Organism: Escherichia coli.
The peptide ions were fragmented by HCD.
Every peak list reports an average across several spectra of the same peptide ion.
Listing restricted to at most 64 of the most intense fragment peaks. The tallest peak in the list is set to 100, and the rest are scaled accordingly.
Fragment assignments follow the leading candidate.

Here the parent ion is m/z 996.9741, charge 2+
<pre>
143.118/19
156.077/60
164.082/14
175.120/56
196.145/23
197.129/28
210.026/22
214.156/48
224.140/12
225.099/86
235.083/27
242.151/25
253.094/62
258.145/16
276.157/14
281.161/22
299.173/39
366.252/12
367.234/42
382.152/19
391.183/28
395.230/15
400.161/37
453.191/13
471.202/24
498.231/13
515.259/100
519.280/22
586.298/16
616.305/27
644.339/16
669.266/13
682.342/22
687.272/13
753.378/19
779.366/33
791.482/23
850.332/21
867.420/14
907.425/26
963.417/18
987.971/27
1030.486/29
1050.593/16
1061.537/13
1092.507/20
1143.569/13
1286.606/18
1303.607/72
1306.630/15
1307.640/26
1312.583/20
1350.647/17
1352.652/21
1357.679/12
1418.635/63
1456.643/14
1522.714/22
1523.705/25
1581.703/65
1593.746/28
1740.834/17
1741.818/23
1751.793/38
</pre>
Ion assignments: 175.12 y1, 515.26 y4, 616.31 y5, 779.37 y6, 907.43 y7, 1092.51 y9, 1303.61 y11, 1418.64 y12, 1581.70 y13, 1751.79 y15, 242.15 b2, 299.17 b3, 498.23 y4-NH3, 224.14 b2-H2O, 281.16 b3-H2O, 395.23 b4-NH3, 214.16 a2, 987.97 precursor-H2O^2
ID: QIGIYS(fo)PNGQQYTPQDR
Probability correct: 99%
Next best: none close
Modifications: formylation on S6 | Molecular formula: C86H129N25O30 | Monoisotopic mass: 1991.9337 Da | Bonds covered: 11 of 16 | Protein's organism: Escherichia coli